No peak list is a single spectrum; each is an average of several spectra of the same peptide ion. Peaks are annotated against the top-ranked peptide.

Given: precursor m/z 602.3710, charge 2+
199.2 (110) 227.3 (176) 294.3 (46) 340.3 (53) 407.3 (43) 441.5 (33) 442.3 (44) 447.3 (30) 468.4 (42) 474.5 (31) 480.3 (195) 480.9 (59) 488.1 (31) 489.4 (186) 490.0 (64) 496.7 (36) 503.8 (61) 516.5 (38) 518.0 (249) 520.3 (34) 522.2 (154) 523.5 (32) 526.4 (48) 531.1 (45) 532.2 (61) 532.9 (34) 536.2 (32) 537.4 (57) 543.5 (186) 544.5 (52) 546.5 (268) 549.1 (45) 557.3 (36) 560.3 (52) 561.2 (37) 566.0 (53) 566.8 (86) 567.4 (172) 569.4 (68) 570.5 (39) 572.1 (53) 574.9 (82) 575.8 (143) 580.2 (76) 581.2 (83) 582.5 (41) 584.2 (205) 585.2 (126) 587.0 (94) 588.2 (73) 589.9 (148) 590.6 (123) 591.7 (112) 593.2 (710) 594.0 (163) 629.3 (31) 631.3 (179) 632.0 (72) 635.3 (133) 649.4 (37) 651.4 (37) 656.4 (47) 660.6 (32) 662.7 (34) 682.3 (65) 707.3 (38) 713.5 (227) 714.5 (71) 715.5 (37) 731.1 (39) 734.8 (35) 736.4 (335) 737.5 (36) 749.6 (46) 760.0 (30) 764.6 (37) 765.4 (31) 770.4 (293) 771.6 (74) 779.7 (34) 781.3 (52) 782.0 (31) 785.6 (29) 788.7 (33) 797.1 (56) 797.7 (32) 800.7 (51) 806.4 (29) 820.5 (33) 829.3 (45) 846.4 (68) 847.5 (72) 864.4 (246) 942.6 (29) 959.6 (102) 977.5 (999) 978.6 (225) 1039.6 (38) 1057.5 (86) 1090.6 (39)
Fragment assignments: 407.3 (y3 +LFK); 522.2 (y4 +D); 635.3 (y5 +I); 736.4 (y6 +T); 864.4 (y7 +Q); 977.5 (y8 +L); 489.4 (y8++); 1090.6 (y9 +I); 340.3 (b3 +IIL); 468.4 (b4 +Q); 569.4 (b5 +T); 682.3 (b6 +I); 1057.5 (b9 +DLF); 846.4 (y7-H2O); 480.3 (y8-H2O++); 1039.6 (b9-H2O); 199.2 (a2); 593.2 (precursor-H2O++); 737.5 (y6 13C); 978.6 (y8 13C)
Matches:
- IILQTIDLFK	99%
Modified residues: none
Elemental formula: C58H98N12O15
Monoisotopic mass: 1202.7275 Da
Backbone bonds with an ion: 8 of 9
Protein: Cytochrome b translation regulator cbp8 (cbp8, Q10302)
Position in protein: 193-202
Organism: Schizosaccharomyces pombe
Residues the ladder does not order: L8-F9

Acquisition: The sample was prepared from Schizosaccharomyces pombe. Peptides were fragmented with CID. Fragments were measured at unit resolution, so match them within 0.5 m/z.